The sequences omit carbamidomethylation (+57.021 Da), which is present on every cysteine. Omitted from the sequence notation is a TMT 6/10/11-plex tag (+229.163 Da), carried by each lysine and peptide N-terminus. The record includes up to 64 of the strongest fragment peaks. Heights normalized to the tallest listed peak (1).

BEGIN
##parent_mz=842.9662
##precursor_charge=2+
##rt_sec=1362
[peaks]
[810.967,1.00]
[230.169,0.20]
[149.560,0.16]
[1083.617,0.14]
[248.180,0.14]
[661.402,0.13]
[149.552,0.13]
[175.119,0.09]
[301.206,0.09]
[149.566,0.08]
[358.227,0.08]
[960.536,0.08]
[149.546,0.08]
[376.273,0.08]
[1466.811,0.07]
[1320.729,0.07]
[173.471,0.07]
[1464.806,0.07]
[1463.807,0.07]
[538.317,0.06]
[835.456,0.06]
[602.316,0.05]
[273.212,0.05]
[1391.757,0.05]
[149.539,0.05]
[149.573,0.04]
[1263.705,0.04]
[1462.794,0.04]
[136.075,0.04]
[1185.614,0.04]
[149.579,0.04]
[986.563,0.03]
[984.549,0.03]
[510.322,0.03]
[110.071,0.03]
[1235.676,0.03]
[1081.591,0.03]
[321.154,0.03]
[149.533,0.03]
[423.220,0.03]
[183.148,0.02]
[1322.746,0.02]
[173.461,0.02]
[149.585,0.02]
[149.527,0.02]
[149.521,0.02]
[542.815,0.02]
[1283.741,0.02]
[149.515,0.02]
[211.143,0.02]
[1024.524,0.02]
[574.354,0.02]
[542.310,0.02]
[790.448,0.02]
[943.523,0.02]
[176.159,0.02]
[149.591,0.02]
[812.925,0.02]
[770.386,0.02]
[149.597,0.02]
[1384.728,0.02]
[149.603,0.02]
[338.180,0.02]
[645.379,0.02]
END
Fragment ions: y1 +R 175.119; y2 +Y 338.180; y5 +PLI 661.402; y6 +E 790.448; y8 +PV 986.563; y9 +P 1083.617; y9^2 542.310; y12 +GPM[Oxidation] 1384.728; b1 +A 301.206; b2 +G 358.227; b4 +PM[Oxidation] 602.316; b8 1024.524; y2-17 321.154; y11-64 1263.705; y12-64 1320.729; b4-64 538.317; b8-64 960.536; a1 273.212; precursor-64^2 810.967; int PPVE 423.220; imm. Y 136.075; tag ion 230.169; y9^2 13C 542.815
Possible peptides:
- AGPM[Oxidation]PPVEPLIYR (near certain, 99%)
PTMs: oxidation on M4 | Calculated mass: 1683.9221 Da | Precursor mass error: -2.5 ppm | Matched intensity: 57% | Bond coverage: 8 of 12 | From protein: Cyanate hydratase (cyn1, G0SGF2) | Residues: 94-106 | Order not fixed by the main ion series: P3-M4, P6-V7, P9-I11

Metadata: The biological source of the sample is Thermochaetoides thermophila. Conditions of this sample: strain: CGMCC 3.17990; material: mycelium; medium: CCM medium; time: 3 days growth; temperature: 30, 50 and 55 °C mixed in one TMT set; fraction: 14. Enzyme used for proteolysis: trypsin. Spectra were acquired by HCD fragmentation; the instrument was Q Exactive Plus.